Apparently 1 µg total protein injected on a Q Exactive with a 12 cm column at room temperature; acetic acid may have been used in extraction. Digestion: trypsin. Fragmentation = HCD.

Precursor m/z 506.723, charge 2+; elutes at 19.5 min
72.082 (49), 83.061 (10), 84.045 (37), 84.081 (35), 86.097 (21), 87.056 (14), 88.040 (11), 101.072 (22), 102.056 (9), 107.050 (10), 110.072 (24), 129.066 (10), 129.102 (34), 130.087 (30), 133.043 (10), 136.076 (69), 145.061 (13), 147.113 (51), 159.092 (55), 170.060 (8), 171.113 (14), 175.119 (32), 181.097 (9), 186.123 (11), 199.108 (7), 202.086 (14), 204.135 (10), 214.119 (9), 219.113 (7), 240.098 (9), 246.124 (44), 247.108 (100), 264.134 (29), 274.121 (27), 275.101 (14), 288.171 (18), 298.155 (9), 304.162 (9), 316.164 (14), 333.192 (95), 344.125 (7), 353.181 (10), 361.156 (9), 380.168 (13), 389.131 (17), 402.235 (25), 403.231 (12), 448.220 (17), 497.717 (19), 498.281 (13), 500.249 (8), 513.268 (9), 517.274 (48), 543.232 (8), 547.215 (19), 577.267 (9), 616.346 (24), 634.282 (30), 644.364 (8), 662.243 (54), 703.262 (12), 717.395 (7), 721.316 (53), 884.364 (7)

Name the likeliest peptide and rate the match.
{"QYSGEDWK": "secure"}

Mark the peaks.
333.192 [y2], 136.076 [immonium Y], 159.092 [immonium W], 662.243 [b6-H2O], 721.316 [y6], 147.113 [y1], 84.045 [immonium E-H2O], 84.081 [immonium K-NH3], 129.102 [y1-H2O], 130.087 [y1-NH3], 634.282 [y5], 264.134 [a2], 274.121 [b2-H2O], 101.072 [a1], 497.717 [precursor-H2O++], 547.215 [b5-H2O], 448.220 [y3], 389.131 [int. SGED], 275.101 [b2-NH3], 316.164 [y2-NH3], 145.061 [int. SG], 88.040 [immonium D], 577.267 [y4], 102.056 [immonium E]
Probable co-eluting peptide: NQHYC(+57.02)PTVNVER, charge 3, m/z 506.24; its peaks: 175.119 [y1], 304.162 [y2], 380.168 [b3], 403.231 [y3], 517.274 [y4], 543.232 [b4], 616.346 [y5], 703.262 [b5]